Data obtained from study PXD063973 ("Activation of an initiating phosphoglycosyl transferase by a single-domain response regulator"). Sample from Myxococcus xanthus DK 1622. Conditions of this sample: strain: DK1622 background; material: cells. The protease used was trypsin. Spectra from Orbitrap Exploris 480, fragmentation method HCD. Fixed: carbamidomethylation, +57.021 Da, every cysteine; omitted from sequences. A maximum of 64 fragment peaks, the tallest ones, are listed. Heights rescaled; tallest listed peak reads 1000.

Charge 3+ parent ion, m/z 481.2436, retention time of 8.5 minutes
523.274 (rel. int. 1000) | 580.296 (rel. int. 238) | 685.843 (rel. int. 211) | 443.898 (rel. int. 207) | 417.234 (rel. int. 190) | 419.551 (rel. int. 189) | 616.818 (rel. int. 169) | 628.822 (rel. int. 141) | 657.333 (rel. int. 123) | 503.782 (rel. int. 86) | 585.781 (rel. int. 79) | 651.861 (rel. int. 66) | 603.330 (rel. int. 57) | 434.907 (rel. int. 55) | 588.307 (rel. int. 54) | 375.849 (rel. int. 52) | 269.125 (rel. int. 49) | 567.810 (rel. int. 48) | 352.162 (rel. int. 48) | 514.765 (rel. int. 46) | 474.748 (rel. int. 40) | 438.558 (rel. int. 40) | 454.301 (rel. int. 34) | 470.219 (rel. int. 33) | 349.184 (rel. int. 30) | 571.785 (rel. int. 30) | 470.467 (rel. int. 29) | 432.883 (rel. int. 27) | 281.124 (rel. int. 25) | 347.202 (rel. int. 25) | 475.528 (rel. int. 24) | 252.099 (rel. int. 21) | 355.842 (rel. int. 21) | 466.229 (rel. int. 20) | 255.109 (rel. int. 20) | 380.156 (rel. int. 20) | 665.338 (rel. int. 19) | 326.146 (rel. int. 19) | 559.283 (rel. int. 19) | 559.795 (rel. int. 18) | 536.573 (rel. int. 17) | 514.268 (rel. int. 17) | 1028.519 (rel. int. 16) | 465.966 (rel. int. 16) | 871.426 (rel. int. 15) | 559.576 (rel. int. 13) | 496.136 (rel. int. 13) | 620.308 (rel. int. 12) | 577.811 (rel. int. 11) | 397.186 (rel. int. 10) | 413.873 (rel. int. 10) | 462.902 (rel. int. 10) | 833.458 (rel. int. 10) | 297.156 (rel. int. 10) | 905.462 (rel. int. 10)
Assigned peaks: y7 at 833.46 | y7 2+ at 417.23 | y8 2+ at 474.75 | y9 2+ at 523.27 | y10 2+ at 580.30 | y11 2+ at 628.82 | y11 3+ at 419.55 | y12 2+ at 657.33 | y12 3+ at 438.56 | y13 2+ at 685.84 | b5 at 397.19 | y8-NH3 2+ at 466.23 | y9-NH3 at 1028.52 | y9-H2O 2+ at 514.27 | y9-NH3 2+ at 514.77 | y10-NH3 2+ at 571.79 | y11-NH3 2+ at 620.31 | b5-NH3 at 380.16 | int. GPN at 269.13 | int. GGPN at 326.15
Top candidate: AGGPNPDSNSTLRR, 99%
Formula: C57H96N22O22 | Calculated mass: 1440.7070 Da | Matched intensity: 64% | Backbone bonds with an ion: 7 of 13 | From protein: Probable transcriptional regulatory protein MXAN_7062 (MXAN_7062, Q1CWP8) | Species: Myxococcus xanthus